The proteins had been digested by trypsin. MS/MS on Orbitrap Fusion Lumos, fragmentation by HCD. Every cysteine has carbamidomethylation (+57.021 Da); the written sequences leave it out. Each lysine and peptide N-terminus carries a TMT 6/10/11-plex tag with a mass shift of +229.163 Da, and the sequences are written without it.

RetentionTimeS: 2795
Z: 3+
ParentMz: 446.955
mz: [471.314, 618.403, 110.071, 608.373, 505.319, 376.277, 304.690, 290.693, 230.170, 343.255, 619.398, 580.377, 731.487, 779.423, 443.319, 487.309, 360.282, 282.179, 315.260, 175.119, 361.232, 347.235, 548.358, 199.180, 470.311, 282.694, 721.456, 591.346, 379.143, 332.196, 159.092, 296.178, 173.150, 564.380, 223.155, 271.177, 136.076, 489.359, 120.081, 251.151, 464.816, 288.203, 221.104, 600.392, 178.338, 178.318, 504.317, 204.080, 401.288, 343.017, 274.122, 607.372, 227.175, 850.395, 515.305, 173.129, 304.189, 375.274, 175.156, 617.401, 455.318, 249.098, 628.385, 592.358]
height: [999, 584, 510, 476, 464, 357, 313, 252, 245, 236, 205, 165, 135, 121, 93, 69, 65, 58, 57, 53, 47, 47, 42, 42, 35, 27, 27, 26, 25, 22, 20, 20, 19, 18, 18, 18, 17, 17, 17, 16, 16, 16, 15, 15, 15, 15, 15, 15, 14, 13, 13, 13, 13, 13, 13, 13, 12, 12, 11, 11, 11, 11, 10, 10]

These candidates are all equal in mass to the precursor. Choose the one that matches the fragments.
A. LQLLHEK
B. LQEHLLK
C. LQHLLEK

Selected: C, LQHLLEK. Totals of matched b and y ions: 4 for A, 4 for B and 10 for C.

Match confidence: 0.99
What each peak is:
* 471.314 = b2
* 618.403 = y3
* 110.071 = imm(H)
* 608.373 = b3
* 505.319 = y2
* 376.277 = y1
* 304.690 = b3^2
* 230.170 = cleaved tag
* 343.255 = b1
* 580.377 = a3
* 731.487 = y4
* 443.319 = a2
* 487.309 = y2-H2O
* 315.260 = a1
* 361.232 = b4^2
* 199.180 = int(LL-CO)
* 721.456 = b4
* 591.346 = b3-NH3
* 296.178 = b3-NH3^2
* 223.155 = int(HL-CO)
* 251.151 = int(HL)
* 600.392 = y3-H2O
* 227.175 = int(LL)